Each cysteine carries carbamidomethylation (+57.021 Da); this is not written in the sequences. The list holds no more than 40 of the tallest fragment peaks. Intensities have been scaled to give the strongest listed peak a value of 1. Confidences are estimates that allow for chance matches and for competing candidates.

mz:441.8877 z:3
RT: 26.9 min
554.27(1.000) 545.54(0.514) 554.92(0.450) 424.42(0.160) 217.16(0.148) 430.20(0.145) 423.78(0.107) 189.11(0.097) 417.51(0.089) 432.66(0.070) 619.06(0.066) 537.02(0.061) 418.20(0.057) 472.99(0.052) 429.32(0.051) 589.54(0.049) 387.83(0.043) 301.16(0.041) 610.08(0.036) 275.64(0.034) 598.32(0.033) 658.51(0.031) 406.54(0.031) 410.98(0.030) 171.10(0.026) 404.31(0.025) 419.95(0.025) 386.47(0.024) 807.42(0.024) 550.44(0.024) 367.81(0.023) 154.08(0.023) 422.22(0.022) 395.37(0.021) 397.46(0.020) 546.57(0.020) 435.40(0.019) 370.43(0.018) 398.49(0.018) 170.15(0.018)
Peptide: SEYHQEFLHK[Label:13C(6)], probability 98%
Formula: C54[13C]6H84N16O18
Calculated mass: 1322.6351 Da
Share of listed intensity explained: 54%
Cleavages seen: 5 of 9
Source protein: Pre-mRNA-splicing factor CWC15 (CWC15, Q03772)
Location: 163-172
Organism: Saccharomyces cerevisiae
Observed mass: 1322.641 Da
Assigned peaks: 189.11 is a2; 217.16 is b2; 275.64 is y4 2+; 387.83 is b6 2+; 404.31 is y6 2+; 472.99 is y7 2+; 545.54 is y8-H2O 2+; 550.44 is y4; 554.27 is y8 2+; 619.06 is y9 2+; 807.42 is y6

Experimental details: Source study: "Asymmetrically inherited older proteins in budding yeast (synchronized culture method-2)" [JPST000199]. Species of origin: Saccharomyces cerevisiae. Recorded for this sample: run type: fraction series; material: mother cells; time: one synchronized cell cycle from virgin G1 cells; fraction: 14. Peptides were produced with trypsin as the protease. Mass spectrometer: LTQ Orbitrap. Low-resolution MS/MS; allow 0.5 m/z on fragment masses.